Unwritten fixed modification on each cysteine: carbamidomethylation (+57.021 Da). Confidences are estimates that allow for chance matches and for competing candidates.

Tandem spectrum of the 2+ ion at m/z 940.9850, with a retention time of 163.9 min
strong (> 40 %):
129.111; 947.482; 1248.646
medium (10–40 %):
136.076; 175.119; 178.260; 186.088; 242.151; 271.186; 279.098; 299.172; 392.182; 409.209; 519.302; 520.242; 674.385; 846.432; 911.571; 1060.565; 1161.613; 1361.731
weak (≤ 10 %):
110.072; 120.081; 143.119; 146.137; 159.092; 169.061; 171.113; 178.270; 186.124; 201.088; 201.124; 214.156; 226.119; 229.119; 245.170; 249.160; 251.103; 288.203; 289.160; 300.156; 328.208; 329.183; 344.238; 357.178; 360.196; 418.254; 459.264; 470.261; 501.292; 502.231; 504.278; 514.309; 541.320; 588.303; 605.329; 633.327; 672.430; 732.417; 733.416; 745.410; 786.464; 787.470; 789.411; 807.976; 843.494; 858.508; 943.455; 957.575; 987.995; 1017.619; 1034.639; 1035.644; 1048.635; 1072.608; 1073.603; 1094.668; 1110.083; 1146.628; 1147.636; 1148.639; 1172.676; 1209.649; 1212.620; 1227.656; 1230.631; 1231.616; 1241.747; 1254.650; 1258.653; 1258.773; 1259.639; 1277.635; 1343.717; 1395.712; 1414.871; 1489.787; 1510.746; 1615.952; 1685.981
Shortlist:
1) YDLQISTLTGDGLSELR (secure, 99%)
Modified residues: none | Formula: C81H133N21O30 | Monoisotopic mass: 1879.9527 Da | Intensity explained: 56% | Neutral mass: 1879.955 Da | Order not shown by the fragments: Y1-D2, G12-L13, S14-E15
Explained peaks: 136.08 (imm(Y)); 143.12 (internal GL-CO); 171.11 (internal GL); 175.12 (y1+); 201.12 (internal IS); 214.16 (internal LQ-CO); 229.12 (internal DL); 242.15 (internal LQ); 251.10 (a2+); 279.10 (b2+); 288.20 (y2+); 329.18 (internal QIS); 357.18 (internal DLQ); 392.18 (b3+); 470.26 (internal DLQI); 502.23 (b4-H2O+); 504.28 (y4+); 520.24 (b4+); 605.33 (a5+); 633.33 (b5+); 674.39 (y6+); 789.41 (y7+); 846.43 (y8+); 947.48 (y9+); 1060.57 (y10+); 1161.61 (y11+); 1230.63 (y12-H2O+); 1231.62 (y12-NH3+); 1248.65 (y12+); 1343.72 (y13-H2O+); 1361.73 (y13+); 1489.79 (y14+)

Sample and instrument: Material from Rhizobium etli CFN 42 was analysed. Recorded for this sample: strain: CFN42; material: free-living cells; setting: free-living culture; time: 6 h growth; medium: minimal medium with ammonium chloride and succinate. The digestion used trypsin. Instrument = LTQ; fragmentation = HCD.